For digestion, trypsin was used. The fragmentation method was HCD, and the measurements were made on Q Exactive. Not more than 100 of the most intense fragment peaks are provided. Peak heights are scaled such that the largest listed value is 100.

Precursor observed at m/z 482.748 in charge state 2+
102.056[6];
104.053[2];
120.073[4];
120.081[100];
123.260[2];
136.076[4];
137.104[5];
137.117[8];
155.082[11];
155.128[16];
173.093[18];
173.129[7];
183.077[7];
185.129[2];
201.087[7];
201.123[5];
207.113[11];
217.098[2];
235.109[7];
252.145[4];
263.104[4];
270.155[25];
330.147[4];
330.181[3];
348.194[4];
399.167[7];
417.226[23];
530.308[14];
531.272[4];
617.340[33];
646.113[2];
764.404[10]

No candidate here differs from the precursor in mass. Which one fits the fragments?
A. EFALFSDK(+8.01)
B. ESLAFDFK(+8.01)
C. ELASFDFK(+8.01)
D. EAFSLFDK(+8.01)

Choose D, EAFSLFDK(+8.01).

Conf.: secure, 99%
Fragment annotation: 155.128 (y1) | 270.155 (y2) | 417.226 (y3) | 530.308 (y4) | 617.340 (y5) | 764.404 (y6) | 201.087 (b2) | 137.117 (y1-H2O) | 252.145 (y2-H2O) | 183.077 (b2-H2O) | 330.147 (b3-H2O) | 102.056 (a1) | 173.093 (a2) | 173.129 (internal-SL-CO) | 201.123 (internal-SL) | 207.113 (internal-FS-CO) | 217.098 (internal-FS-H2O) | 235.109 (internal-FS) | 263.104 (internal-FD) | 330.181 (internal-FSL-H2O) | 348.194 (internal-FSL) | 120.081 (imm(F))